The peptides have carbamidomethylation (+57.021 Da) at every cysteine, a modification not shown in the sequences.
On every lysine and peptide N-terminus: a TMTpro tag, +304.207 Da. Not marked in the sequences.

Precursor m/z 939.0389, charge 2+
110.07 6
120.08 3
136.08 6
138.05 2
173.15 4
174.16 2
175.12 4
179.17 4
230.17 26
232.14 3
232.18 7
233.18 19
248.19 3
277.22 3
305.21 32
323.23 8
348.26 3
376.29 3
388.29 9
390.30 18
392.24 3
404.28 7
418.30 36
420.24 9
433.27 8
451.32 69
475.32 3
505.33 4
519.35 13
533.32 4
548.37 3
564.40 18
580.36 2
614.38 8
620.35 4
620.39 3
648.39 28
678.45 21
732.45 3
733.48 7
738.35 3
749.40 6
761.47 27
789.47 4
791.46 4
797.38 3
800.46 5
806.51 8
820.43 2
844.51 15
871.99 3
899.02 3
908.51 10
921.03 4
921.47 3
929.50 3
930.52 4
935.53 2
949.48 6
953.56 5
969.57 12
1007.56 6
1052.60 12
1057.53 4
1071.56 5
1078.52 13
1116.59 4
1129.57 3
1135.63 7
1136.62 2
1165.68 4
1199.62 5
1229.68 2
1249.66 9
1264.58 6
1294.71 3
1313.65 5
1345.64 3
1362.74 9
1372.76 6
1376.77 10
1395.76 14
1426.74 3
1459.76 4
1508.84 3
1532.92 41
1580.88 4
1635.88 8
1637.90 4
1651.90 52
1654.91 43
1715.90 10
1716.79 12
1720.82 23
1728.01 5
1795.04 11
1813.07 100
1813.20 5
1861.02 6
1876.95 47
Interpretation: ITELM[Oxidation]YQNLK (prob. 99%)
Molecular formula: C72[13C]14H143N15[15N]4O24S
Error: +0.4 ppm
Cleavages seen: 9 of 9
From protein: Isoleucine--tRNA ligase, cytoplasmic (IARS, A0A9F3QTX6)
Position in protein: 643-652
Observed mass: 1876.063 Da
Cleavage: one end was not made by the enzyme
Peak identities:
- imm Y, 136.08
- whole tag, 305.21
- a1, 390.30
- b1, 418.30
- y1, 451.32
- b2, 519.35
- y2, 564.40
- a3, 620.39
- b3, 648.39
- y3, 678.45
- a4, 733.48
- b4, 761.47
- y4-NH3, 789.47
- y4, 806.51
- b5-CH4SO, 844.51
- b5, 908.51
- precursor-NH3++, 930.52
- y5, 969.57
- y6-CH4SO, 1052.60
- b7-CH4SO, 1135.63
- b7, 1199.62
- y7, 1229.68
- b9, 1426.74

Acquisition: The sample originates from Python bivittatus. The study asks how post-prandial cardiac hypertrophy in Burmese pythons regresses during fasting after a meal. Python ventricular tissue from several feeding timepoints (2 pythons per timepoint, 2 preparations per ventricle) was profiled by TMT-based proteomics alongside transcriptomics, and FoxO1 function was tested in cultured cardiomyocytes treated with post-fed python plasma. Recorded for this sample: material: heart ventricle tissue; mixed: pooled feeding timepoints (TMT multiplex). Digest: trypsin. Spectrometer: Q Exactive HF-X. Fragment peaks have been charge-reduced to 1+ wherever their charge could be determined.